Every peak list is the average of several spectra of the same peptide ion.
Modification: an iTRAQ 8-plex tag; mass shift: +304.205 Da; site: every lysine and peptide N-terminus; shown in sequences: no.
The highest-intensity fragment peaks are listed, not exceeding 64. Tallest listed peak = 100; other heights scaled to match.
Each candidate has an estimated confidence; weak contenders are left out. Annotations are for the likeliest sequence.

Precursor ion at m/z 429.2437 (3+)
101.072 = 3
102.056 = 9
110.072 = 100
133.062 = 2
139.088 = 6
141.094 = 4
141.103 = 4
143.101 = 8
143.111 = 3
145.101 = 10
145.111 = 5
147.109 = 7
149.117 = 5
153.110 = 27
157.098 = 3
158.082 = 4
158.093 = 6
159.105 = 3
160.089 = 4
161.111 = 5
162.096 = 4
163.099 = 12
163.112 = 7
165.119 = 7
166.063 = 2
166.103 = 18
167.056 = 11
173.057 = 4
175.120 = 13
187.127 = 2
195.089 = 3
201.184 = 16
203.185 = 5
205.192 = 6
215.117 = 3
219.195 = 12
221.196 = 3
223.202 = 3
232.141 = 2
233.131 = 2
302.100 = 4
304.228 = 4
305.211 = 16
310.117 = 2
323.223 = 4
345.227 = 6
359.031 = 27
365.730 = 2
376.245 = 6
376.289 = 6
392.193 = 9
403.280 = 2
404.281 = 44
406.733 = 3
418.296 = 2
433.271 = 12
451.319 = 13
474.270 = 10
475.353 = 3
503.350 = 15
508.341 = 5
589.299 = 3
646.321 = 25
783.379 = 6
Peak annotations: 175.120 y1; 232.141 y2; 345.227 y3; 474.270 y4; 589.299 y5; 646.321 y6; 783.379 y7; 392.193 y7++; 404.281 b1; 503.350 b2; 406.733 b5++; 158.093 y1-NH3; 215.117 y2-NH3; 376.289 a1; 475.353 a2; 173.057 internal GD; 195.089 internal HG; 302.100 internal GDE; 310.117 internal HGD; 102.056 imm(E); 110.072 imm(H); 305.211 whole tag
Proposed peptide: VVHGDELGR, probability 99%
Mods: only the fixed ones; Molecular formula: C48[13C]7H92N17[15N]O17; Intensity explained: 50%; Protein match: Bifunctional riboflavin kinase/FMN adenylyltransferase (ribF, P0AG40); Position in protein: 195-203; Protein's organism: Escherichia coli

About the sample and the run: Sample species: Escherichia coli. The experiment used HCD for fragmentation.